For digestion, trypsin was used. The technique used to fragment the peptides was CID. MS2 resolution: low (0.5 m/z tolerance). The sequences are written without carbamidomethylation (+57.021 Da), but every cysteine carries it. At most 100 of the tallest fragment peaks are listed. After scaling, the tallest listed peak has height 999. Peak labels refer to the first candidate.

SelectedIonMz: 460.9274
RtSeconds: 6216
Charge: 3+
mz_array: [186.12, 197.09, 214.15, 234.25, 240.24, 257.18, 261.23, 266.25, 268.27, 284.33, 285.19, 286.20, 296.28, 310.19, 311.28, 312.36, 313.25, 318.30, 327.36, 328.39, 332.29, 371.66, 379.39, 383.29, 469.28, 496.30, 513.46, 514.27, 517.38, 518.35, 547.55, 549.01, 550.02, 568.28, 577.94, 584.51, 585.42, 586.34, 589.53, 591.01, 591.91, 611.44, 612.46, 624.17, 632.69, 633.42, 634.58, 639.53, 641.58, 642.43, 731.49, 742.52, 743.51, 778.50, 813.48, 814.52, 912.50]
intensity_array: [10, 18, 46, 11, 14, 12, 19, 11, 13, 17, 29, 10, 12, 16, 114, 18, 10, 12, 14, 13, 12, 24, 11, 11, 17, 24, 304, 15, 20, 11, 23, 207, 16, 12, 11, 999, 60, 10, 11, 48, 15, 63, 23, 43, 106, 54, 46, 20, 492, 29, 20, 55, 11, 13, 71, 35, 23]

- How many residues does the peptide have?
  It contains 13 residues.

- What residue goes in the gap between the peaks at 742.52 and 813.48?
  A residue mass of 71.04, that of alanine (A), matches the observed gap of 70.96.

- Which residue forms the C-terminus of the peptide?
  Residue: lysine (K).

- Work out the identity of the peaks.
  [(496.30, "y_4"), (611.44, "y_5"), (742.52, "y_6"), (371.66, "y_6++"), (813.48, "y_7"), (912.50, "y_8"), (513.46, "y_9++"), (549.01, "y_10++"), (584.51, "y_11++"), (641.58, "y_12++"), (214.15, "b_2"), (285.19, "b_3"), (311.28, "b_7-H2O++"), (632.69, "y_12-H2O++ or y_12-NH3++"), (612.46, "y_5 isotope"), (743.51, "y_6 isotope"), (814.52, "y_7 isotope")]

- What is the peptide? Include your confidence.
  1. VNAALVAMDVIHK [0.99]

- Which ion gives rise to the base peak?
  m/z 584.51 represents y_11++, namely the last 11 residues (AALVAMDVIHK), charge 2+.

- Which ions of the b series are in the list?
  b2 and b3.